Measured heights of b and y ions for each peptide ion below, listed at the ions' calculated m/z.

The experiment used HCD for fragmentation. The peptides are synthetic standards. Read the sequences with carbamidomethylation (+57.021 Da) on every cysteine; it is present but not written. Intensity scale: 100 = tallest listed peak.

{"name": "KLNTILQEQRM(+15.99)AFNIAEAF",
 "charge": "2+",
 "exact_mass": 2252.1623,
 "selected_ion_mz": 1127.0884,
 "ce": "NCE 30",
 "mzs": [166.0863, 237.1234, 242.1863, 356.2292, 366.1660, 437.2031, 457.2769, 550.2871, 570.3610, 664.3301, 683.4450, 686.3743, 721.8928, 795.4271, 811.5036, 852.4485, 908.9905, 940.5462, 944.5091, 1009.0304, 1044.5490, 1068.6047, 1185.5721, 1224.7059, 1313.6307, 1570.7318],
 "intensities": [7, 10, 5, 8, 3, 5, 7, 4, 23, 3, 15, 3, 6, 12, 9, 100, 77, 9, 60, 90, 61, 5, 5, 6, 5, 3],
 "label": ["y1", "y2", "b2", "b3", "y3", "y4", "b4", "y5", "b5", "y6", "b6", "b11++", "b12++", "b13++", "b7", "b14++", "b15++", "b8", "b16++", "b17++", "b18++", "b9", "y10", "b10", "y11", "y13"]}

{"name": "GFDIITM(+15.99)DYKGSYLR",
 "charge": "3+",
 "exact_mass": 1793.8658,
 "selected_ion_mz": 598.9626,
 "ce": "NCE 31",
 "mzs": [175.1190, 205.0972, 288.2030, 320.1241, 362.2110, 433.2082, 443.7427, 451.2664, 501.2562, 538.2984, 546.2922, 574.7739, 595.3198, 625.2977, 681.8397, 723.4148, 738.3818, 795.8953, 886.4781, 1001.5051, 1148.5405, 1249.5881, 1362.6722],
 "intensities": [12, 36, 2, 70, 1, 11, 8, 2, 5, 3, 2, 18, 29, 85, 100, 11, 28, 62, 11, 12, 4, 7, 1],
 "label": ["y1", "b2", "y2", "b3", "y6++", "b4", "y7++", "y3", "y8++", "y4", "b5", "y9++", "y5", "y10++", "y11++", "y6", "y12++", "y13++", "y7", "y8", "y9", "y10", "y11"]}

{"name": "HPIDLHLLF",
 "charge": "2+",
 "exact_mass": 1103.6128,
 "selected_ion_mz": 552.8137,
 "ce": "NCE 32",
 "mzs": [166.0863, 235.1190, 279.1703, 357.1901, 413.7321, 463.2299, 470.2742, 484.2842, 576.3140, 713.3729, 826.4570, 967.5612],
 "intensities": [31, 10, 10, 100, 50, 9, 10, 6, 39, 39, 13, 10],
 "label": ["y1", "b2", "y2", "b6++", "b7++", "b4", "b8++", "y8++", "b5", "b6", "b7", "y8"]}

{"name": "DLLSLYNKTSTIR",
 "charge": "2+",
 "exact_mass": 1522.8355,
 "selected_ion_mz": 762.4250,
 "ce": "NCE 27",
 "mzs": [175.1190, 229.1183, 288.2030, 342.2024, 389.2507, 429.2344, 476.2827, 491.7694, 542.3184, 548.3115, 577.3304, 591.8275, 648.3695, 704.9116, 705.4254, 819.4683, 947.5197, 982.5316, 1048.5674, 1095.6157, 1182.6477, 1295.7318, 1349.7311],
 "intensities": [17, 66, 2, 32, 5, 33, 15, 11, 8, 26, 35, 89, 84, 38, 54, 65, 2, 100, 6, 35, 80, 15, 3],
 "label": ["y1", "b2", "y2", "b3", "y3", "b4", "y4", "y8++", "b5", "y9++", "y5", "y10++", "y11++", "y12++", "y6", "y7", "b8", "y8", "b9", "y9", "y10", "y11", "b12"]}

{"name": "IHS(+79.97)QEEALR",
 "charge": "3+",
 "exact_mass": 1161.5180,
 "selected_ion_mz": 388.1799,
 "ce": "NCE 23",
 "mzs": [144.6051, 175.1190, 180.1237, 244.6450, 251.1503, 273.6072, 288.2030, 338.1285, 359.2401, 402.6498, 418.1486, 488.2827, 525.2242, 546.2072, 617.3253, 675.2498, 804.2924],
 "intensities": [1, 20, 5, 1, 13, 3, 35, 16, 100, 6, 2, 62, 4, 8, 4, 20, 3],
 "label": ["y2++", "y1", "y3++", "y4++", "b2", "b4++", "y2", "b5++", "y3", "b6++", "b3", "y4", "y8++", "b4", "y5", "b5", "b6"]}

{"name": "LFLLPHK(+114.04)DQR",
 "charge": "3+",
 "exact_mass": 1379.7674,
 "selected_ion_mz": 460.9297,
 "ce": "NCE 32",
 "mzs": [175.1190, 261.1598, 303.1775, 374.2438, 399.2043, 418.2045, 447.7307, 504.2727, 560.8147, 634.3489, 660.3423, 797.4012, 894.4540, 1007.5381],
 "intensities": [4, 28, 40, 2, 27, 4, 100, 13, 7, 6, 17, 12, 57, 4],
 "label": ["y1", "b2", "y2", "b3", "y5++", "y3", "y6++", "y7++", "y8++", "y9++", "y4", "y5", "y6", "y7"]}

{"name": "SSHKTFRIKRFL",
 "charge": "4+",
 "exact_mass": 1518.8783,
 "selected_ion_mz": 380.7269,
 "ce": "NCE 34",
 "mzs": [132.1019, 175.0713, 226.1550, 271.1401, 449.2787, 478.2894, 490.3136, 540.8375, 563.3664, 604.8849, 673.4144, 676.4504],
 "intensities": [20, 35, 3, 3, 49, 26, 27, 78, 11, 100, 8, 9],
 "label": ["y1", "b2", "y5+++", "b5++", "y10+++", "y11+++", "y7++", "y8++", "y4", "y9++", "y10++", "y5"]}

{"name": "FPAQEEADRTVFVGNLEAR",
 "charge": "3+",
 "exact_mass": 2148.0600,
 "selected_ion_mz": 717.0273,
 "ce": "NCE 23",
 "mzs": [175.1190, 245.1284, 246.1561, 316.1656, 375.1987, 379.7114, 444.2242, 453.2456, 522.7409, 573.2667, 602.3256, 622.7990, 631.3542, 659.3471, 688.8677, 696.3331, 724.3862, 745.8674, 758.4155, 774.3781, 788.9075, 831.3995, 853.4288, 887.9416, 888.3734, 905.4839, 917.4581, 952.4629, 952.9767, 1001.5031, 1004.5524, 1244.5906, 1391.6591],
 "intensities": [4, 25, 29, 13, 4, 4, 13, 5, 3, 14, 5, 47, 13, 38, 6, 25, 17, 18, 19, 6, 21, 5, 43, 4, 3, 39, 38, 17, 100, 17, 4, 5, 1],
 "label": ["y1", "b2", "y2", "b3", "y3", "y7++", "b4", "y8++", "b9++", "b5", "y5", "b11++", "y11++", "y6", "y12++", "b12++", "y13++", "b13++", "y7", "b14++", "y14++", "b15++", "y15++", "b16++", "b8", "y8", "y16++", "b17++", "y17++", "y18++", "y9", "b11", "b12"]}

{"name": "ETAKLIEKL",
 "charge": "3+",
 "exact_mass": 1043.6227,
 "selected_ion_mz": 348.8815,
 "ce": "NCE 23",
 "mzs": [132.1019, 251.6654, 260.1969, 308.2074, 328.7025, 372.2549, 389.2395, 407.7735, 457.2713, 458.2973, 502.3235, 615.4076, 656.3978, 743.5026],
 "intensities": [16, 12, 31, 6, 2, 34, 100, 58, 14, 20, 55, 27, 2, 3],
 "label": ["y1", "y4++", "y2", "y5++", "b6++", "y6++", "y3", "y7++", "b8++", "y8++", "y4", "y5", "b6", "y6"]}

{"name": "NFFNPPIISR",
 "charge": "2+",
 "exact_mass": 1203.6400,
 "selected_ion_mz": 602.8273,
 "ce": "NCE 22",
 "mzs": [262.1186, 262.1510, 341.7159, 375.2350, 398.7374, 409.1870, 472.2716, 523.2300, 545.8058, 585.3719, 620.2827, 682.4246, 796.4676, 943.5359],
 "intensities": [57, 6, 19, 4, 2, 42, 8, 24, 3, 8, 2, 100, 50, 47],
 "label": ["b2", "y2", "y6++", "y3", "y7++", "b3", "y8++", "b4", "y9++", "y5", "b5", "y6", "y7", "y8"]}

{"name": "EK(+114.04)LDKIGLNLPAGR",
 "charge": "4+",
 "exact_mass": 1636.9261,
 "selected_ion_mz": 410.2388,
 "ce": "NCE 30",
 "mzs": [175.1190, 200.6188, 232.1404, 243.1396, 303.1775, 372.1878, 400.2303, 485.2718, 513.3143, 563.3168, 797.4628, 841.4778, 898.4993, 1011.5833, 1125.6262],
 "intensities": [9, 31, 7, 2, 33, 4, 100, 2, 2, 2, 1, 1, 2, 1, 1],
 "label": ["y1", "y4++", "y2", "b3++", "y3", "b2", "y4", "b3", "y5", "b9++", "y8", "b6", "b7", "b8", "b9"]}

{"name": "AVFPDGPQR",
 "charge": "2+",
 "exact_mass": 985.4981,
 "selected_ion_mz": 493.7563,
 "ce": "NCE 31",
 "mzs": [171.1128, 175.1190, 318.1812, 335.1694, 400.2303, 408.7036, 457.2518, 572.2787, 669.3315, 816.3999],
 "intensities": [31, 9, 6, 95, 3, 61, 46, 23, 100, 25],
 "label": ["b2", "y1", "b3", "y6++", "y3", "y7++", "y4", "y5", "y6", "y7"]}

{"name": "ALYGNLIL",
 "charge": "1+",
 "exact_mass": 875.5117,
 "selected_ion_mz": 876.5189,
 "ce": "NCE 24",
 "mzs": [245.1860, 348.1918, 405.2133, 472.3130, 519.2562, 529.3344, 632.3402, 692.3978, 745.4243],
 "intensities": [1, 2, 2, 2, 20, 4, 100, 16, 60],
 "label": ["y2", "b3", "b4", "y4", "b5", "y5", "b6", "y6", "b7"]}

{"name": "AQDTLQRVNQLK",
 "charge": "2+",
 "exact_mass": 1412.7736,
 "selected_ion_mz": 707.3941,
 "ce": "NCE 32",
 "mzs": [147.1128, 200.1030, 260.1969, 315.1299, 388.2554, 416.1776, 499.8089, 502.2984, 513.7700, 529.2617, 550.3328, 577.7993, 601.3668, 607.8462, 634.3413, 657.3203, 671.8755, 757.4679, 813.4213, 885.5265, 912.4897, 998.6105, 1026.5327, 1099.6582, 1154.5913, 1214.6852, 1267.6753],
 "intensities": [100, 94, 59, 47, 11, 28, 4, 25, 21, 11, 70, 62, 11, 32, 10, 4, 23, 30, 28, 47, 31, 27, 52, 31, 67, 75, 42],
 "label": ["y1", "b2", "y2", "b3", "y3", "b4", "y8++", "y4", "b9++", "b5", "y9++", "b10++", "y5", "y10++", "b11++", "b6", "y11++", "y6", "b7", "y7", "b8", "y8", "b9", "y9", "b10", "y10", "b11"]}